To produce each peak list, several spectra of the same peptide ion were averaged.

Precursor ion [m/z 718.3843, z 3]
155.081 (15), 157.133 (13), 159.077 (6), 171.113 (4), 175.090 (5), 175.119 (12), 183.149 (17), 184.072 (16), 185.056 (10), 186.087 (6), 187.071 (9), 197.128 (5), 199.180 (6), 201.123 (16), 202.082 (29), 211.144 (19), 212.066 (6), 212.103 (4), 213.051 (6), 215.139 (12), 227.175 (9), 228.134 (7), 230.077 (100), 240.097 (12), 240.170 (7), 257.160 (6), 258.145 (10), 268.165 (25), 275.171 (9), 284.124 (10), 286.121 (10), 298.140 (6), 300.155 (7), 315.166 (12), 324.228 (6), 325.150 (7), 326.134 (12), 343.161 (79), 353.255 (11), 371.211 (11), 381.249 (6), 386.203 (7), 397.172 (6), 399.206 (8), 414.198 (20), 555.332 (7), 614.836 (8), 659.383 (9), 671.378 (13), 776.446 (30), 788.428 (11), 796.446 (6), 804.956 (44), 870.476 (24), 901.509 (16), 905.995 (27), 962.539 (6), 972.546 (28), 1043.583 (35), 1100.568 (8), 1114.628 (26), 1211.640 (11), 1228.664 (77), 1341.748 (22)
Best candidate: NDIAMGPLINAAALERVEQK (confidence 0.99)
PTMs: none
Theoretical neutral mass: 2152.1310 Da
Explained intensity: 82%
Bonds covered: 14 of 19
Order not shown by the fragments: N1-D2, P7-L8, R16-E18, Q19-K20
Explained peaks:
internal-GP	155.081
internal-PL-CO	183.149
internal-NA	186.087
internal-LI-CO	199.180
a2	202.082
internal-PL	211.144
b2-H2O	212.066
b2-NH3	213.051
internal-LI	227.175
internal-IN	228.134
b2	230.077
y2-H2O	257.160
y2-NH3	258.145
internal-GPL	268.165
y2	275.171
internal-MGP	286.121
internal-DIA	300.155
a3	315.166
internal-PLI	324.228
b3-H2O	325.150
b3-NH3	326.134
b3	343.161
internal-GPLI	381.249
y3-H2O	386.203
b4-NH3	397.172
internal-MGPL	399.206
b4	414.198
y11^2	614.836
y5	659.383
y12^2	671.378
y14^2	776.446
y6	788.428
y15-NH3^2	796.446
y15^2	804.956
y16^2	870.476
y7	901.509
y17^2	905.995
y18^2	962.539
y8	972.546
y9	1043.583
y10	1114.628
y11-NH3	1211.640
y11	1228.664
y12	1341.748

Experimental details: The material is from Escherichia coli. Which fragmentation method? HCD.